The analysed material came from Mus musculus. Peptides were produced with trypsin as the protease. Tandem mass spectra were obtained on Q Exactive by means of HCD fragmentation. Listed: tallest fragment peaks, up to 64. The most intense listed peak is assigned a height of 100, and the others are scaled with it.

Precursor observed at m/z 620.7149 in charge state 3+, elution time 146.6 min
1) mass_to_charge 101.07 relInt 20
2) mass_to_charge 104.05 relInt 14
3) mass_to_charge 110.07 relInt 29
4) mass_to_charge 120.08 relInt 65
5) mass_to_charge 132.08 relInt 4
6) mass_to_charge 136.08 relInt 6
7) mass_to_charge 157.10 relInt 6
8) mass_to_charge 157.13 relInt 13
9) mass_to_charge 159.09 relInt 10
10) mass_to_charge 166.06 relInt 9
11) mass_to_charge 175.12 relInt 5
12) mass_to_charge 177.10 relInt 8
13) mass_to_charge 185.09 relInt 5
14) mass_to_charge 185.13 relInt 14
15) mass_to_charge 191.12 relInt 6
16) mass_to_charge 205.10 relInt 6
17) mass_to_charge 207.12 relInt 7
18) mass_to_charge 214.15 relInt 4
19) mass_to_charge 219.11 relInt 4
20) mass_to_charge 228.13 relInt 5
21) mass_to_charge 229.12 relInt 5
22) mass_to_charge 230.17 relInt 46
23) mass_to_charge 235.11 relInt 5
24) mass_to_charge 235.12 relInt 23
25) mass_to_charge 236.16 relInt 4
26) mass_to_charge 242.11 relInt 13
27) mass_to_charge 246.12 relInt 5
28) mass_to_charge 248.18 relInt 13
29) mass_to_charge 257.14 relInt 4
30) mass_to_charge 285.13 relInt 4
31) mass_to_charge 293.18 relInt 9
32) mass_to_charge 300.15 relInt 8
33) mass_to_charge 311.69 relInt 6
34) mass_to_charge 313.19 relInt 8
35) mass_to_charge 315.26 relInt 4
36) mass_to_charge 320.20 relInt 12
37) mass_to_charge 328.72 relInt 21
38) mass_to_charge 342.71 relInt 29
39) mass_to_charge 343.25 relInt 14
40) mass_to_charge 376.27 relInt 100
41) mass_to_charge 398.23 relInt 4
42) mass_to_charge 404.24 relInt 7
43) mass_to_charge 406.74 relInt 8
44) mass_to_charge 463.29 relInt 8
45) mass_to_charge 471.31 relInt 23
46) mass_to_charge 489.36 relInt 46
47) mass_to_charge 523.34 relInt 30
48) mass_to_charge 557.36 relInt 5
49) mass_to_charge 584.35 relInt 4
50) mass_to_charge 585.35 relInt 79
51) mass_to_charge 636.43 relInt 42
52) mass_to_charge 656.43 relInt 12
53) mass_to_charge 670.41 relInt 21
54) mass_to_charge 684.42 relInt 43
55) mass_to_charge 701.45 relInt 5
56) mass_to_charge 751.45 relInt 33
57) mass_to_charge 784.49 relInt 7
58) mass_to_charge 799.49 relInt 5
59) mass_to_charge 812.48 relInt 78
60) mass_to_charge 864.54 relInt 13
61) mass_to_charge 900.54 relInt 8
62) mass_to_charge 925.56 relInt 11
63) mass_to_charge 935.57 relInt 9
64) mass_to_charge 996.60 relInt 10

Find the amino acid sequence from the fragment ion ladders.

Neutral mass 1859.123 Da (precursor m/z 620.7149, 3+).

The y series is read from the C-terminus and starts from water plus a proton (19.018):
y1 376.27: +357.25 = K(+229.16)
y2 489.36: +113.09 = L/I
y3 636.43: +147.07 = F
y4 751.45: +115.02 = D
y5 864.54: +113.09 = L/I
y6 935.57: +71.03 = A
From the last y ion to the intact peptide (MH+): 924.56 = residues left unassigned

b series | from N-terminus | start H+ (1.007):
b1 343.25: +342.24 = L/I with the terminal +229.16
b2 471.31: +128.06 = Q
b3 585.35: +114.04 = N
b4 684.42: +99.07 = V
b5 812.48: +128.06 = Q
b6 925.56: +113.08 = L/I
b7 996.60: +71.04 = A

Peptide match (tmt)-LQNVQIALDFLK(tmt); calc. mass 1859.129 Da. The masses do not tell L from I, so that choice is not read from the ladders.

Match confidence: 99%
Interpreted peaks: 101.07 (Imm-Q), 120.08 (Imm-F), 157.13 (int IA-CO), 185.13 (int IA), 228.13 (int VQ), 229.12 (int LD), 230.17 (intact tag), 300.15 (int ALD), 313.19 (int QIA), 315.26 (a1), 343.25 (b1), 376.27 (y1), 471.31 (b2), 489.36 (y2), 557.36 (a3), 585.35 (b3), 636.43 (y3), 656.43 (a4), 684.42 (b4), 751.45 (y4), 784.49 (a5), 812.48 (b5), 864.54 (y5), 925.56 (b6), 935.57 (y6), 996.60 (b7)